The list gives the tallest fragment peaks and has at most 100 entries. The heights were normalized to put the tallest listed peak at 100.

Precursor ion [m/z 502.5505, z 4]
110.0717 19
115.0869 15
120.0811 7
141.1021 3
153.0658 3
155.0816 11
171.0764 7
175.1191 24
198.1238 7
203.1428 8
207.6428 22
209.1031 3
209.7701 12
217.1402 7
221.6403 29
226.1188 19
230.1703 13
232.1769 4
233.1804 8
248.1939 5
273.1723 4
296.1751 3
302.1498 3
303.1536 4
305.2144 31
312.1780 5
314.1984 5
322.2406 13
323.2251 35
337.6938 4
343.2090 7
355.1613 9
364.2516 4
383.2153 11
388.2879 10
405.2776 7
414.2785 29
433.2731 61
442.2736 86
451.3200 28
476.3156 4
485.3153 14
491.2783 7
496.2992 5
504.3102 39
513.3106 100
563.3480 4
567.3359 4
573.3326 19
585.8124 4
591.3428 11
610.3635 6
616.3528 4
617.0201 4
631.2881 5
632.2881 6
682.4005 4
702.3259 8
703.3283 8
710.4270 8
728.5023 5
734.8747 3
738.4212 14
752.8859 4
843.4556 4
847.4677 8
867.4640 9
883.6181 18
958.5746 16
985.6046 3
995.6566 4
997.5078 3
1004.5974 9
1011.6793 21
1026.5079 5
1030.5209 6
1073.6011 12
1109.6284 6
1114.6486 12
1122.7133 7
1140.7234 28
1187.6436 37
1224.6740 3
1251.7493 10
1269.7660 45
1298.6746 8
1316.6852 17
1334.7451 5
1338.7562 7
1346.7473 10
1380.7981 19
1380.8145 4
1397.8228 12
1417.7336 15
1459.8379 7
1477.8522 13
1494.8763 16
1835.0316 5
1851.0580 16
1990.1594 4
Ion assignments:
  451.3200 y1 +K[TMTpro]
  883.6181 y2 +K[TMTpro]
  1011.6793 y3 +Q
  1140.7234 y4 +E
  1269.7660 y5 +E
  1397.8228 y6 +Q
  1494.8763 y7 +P
  442.2736 b1 +[TMTpro]-H
  221.6403 b1 2+
  513.3106 b2 +A
  610.3635 b3 +P
  738.4212 b4 +Q
  867.4640 b5 +E
  1122.7133 y4-H2O
  1251.7493 y5-H2O
  1380.7981 y6-NH3
  1477.8522 y7-NH3
  414.2785 a1
  485.3153 a2
  710.4270 a4
  198.1238 internal PQ-CO
  226.1188 internal PQ
  355.1613 internal PQE
  110.0717 imm(H)
  305.2144 cleaved tag
Likeliest peptide: [TMTpro]-HAPQEEQK[TMTpro]K[TMTpro]
Confidence: 0.99
Lower-ranked matches: none found
Formula: C70[13C]21H150N18[15N]6O25
Mass error: -0.1 ppm
Matched intensity: 46%
Cleavages seen: 8 of 8
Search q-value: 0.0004
Protein: Cofilin-2-like (LOC103062012, A0A9F2R965)
Position in protein: 6-14
Protein's organism: Python bivittatus
Observed mass: 2006.173 Da
Stretches of unproven order: none

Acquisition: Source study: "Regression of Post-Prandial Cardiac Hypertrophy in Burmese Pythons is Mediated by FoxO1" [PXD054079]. Organism: Python bivittatus. The digesting enzyme was trypsin. The peptides were measured on Q Exactive HF-X. The peak lists were processed by MaxQuant, which moves fragments of known charge to their 1+ m/z.